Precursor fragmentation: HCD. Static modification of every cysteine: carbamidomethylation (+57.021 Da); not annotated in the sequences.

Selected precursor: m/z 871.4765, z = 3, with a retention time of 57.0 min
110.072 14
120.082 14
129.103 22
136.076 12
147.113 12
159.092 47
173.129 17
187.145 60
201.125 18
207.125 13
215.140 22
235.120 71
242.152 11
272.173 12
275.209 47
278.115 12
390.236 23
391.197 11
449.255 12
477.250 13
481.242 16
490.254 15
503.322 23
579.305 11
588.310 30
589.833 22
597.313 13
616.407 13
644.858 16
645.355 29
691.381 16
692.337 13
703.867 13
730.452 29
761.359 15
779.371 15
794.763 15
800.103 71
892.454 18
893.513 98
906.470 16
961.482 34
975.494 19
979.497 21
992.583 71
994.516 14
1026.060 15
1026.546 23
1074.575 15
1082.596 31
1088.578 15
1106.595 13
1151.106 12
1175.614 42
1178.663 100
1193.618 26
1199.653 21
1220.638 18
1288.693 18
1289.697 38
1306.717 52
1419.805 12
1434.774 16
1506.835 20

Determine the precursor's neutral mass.
2611.408 Da; that is (m/z − 1.00728) times 3.

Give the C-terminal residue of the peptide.
Lysine [K].

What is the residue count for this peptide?
It has 22 residues.

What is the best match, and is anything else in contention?
  TLPHLESQSLSIQWVYNILDKK 0.99

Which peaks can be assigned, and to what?
110.072 Imm-H, 129.103 y(1)-H2O, 136.076 Imm-Y, 147.113 y(1), 159.092 Imm-W, 173.129 internal SL-CO, 187.145 a(2), 201.125 internal SL, 207.125 internal PH-CO, 215.140 b(2), 235.120 internal PH, 242.152 internal IQ, 275.209 y(2), 278.115 internal YN, 390.236 y(3), 391.197 internal YNI, 449.255 b(4), 477.250 internal PHLE, 503.322 y(4), 588.310 b(11)-H2O++, 589.833 y(9)++, 597.313 b(11)++, 616.407 y(5), 644.858 b(12)-H2O++, 645.355 y(10)-NH3++, 691.381 b(6), 692.337 internal PHLESQ, 730.452 y(6), 800.103 y(20)+++, 893.513 y(7), 906.470 b(8), 975.494 b(9)-H2O, 992.583 y(8), 1026.060 y(17)++, 1082.596 y(18)++, 1088.578 b(10)-H2O, 1106.595 b(10), 1151.106 y(19)++, 1175.614 b(11)-H2O, 1178.663 y(9), 1193.618 b(11), 1199.653 y(20)++, 1288.693 b(12)-H2O, 1289.697 b(12)-NH3, 1306.717 b(12), 1419.805 y(11), 1434.774 b(13), 1506.835 y(12)